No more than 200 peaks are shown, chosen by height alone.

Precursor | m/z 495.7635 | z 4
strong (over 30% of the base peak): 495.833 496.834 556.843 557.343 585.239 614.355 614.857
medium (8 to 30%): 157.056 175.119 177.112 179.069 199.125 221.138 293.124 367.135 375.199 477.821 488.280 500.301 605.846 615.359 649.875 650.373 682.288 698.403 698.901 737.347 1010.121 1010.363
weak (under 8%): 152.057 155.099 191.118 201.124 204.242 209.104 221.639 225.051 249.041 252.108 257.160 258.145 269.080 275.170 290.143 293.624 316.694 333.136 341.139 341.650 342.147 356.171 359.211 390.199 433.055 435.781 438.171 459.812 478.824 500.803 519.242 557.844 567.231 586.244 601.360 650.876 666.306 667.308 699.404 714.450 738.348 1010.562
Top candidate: FAHNDPADLERLLLAER
Conf.: firm, 99%
Theoretical neutral mass: 1979.0225 Da
Explained intensity: 61%
Source protein: Putative 8-amino-7-oxononanoate synthase (bioF, B8GVE2)
Protein's organism: Caulobacter vibrioides
Neutral mass: 1979.025 Da
Annotation: {"175.119": "y1", "191.118": "a2", "209.104": "AH internal", "252.108": "HN internal", "293.124": "b5^2+", "293.624": "b5^2+ isotope", "333.136": "b6-NH3^2+", "341.650": "b6^2+", "356.171": "b3", "367.135": "HND internal", "375.199": "y3", "435.781": "y7^2+", "438.171": "AHND internal", "488.280": "y4", "500.301": "y8^2+", "500.803": "y8^2+ isotope", "556.843": "y9^2+", "557.343": "y9^2+ isotope", "557.844": "y9^2+ 2nd isotope", "567.231": "b5-H2O", "585.239": "b5", "586.244": "b5 isotope", "605.846": "y10-NH3^2+", "614.355": "y10^2+", "614.857": "y10^2+ isotope", "615.359": "y10^2+ 2nd isotope", "649.875": "y11^2+", "650.373": "y11^2+ isotope", "650.876": "y11^2+ 2nd isotope", "682.288": "b6", "698.403": "y12^2+", "698.901": "y12^2+ isotope", "699.404": "y12^2+ 2nd isotope", "714.450": "y6"}
Probably mixed in: LFHSLFAFEDQK [z=3] - y2 275.170, y3 390.199, y4 519.242, y5 666.306, y6 737.347

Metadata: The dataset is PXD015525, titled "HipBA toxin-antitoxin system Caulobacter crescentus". The sample was obtained from Caulobacter vibrioides NA1000. Experimental condition: strain: NA1000; material: cells; genotype: wild type; time: exponential phase; medium: PYE; extract: SCX fraction, IMAC phosphopeptide enrichment. Digestion was done with trypsin. Run on Q Exactive, fragmented with HCD.